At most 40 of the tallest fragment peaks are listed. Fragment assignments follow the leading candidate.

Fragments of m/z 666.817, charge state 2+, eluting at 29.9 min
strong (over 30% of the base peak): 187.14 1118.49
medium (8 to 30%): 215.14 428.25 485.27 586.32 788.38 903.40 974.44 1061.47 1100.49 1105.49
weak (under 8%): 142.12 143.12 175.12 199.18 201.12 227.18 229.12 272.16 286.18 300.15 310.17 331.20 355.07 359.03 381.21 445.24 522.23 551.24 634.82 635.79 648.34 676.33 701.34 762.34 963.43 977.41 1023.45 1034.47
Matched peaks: 331.20 (y3 +PSK), 428.25 (y4 +P), 485.27 (y5 +G), 586.32 (y6 +T), 701.34 (y7 +D), 788.38 (y8 +S), 903.40 (y9 +D), 974.44 (y10 +A), 1061.47 (y11 +S), 1118.49 (y12 +G), 215.14 (b2 +TL), 272.16 (b3 +G), 522.23 (y11-H2O 2+), 1100.49 (y12-H2O), 551.24 (y12-NH3 2+), 187.14 (a2)
Leading candidate: TLGSADSDTGPPSK
P(correct): 99%
PTMs: none
Calculated monoisotopic mass: 1331.6205 Da
Backbone bonds with an ion: 10 of 13

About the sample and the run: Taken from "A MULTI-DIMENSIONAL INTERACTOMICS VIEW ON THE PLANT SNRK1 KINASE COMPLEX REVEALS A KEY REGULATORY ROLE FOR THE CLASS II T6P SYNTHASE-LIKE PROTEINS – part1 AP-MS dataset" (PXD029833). Sample: Arabidopsis thaliana. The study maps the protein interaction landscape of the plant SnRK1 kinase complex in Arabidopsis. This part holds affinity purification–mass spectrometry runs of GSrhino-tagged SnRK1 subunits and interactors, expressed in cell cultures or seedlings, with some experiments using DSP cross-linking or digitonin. The digesting enzyme was trypsin.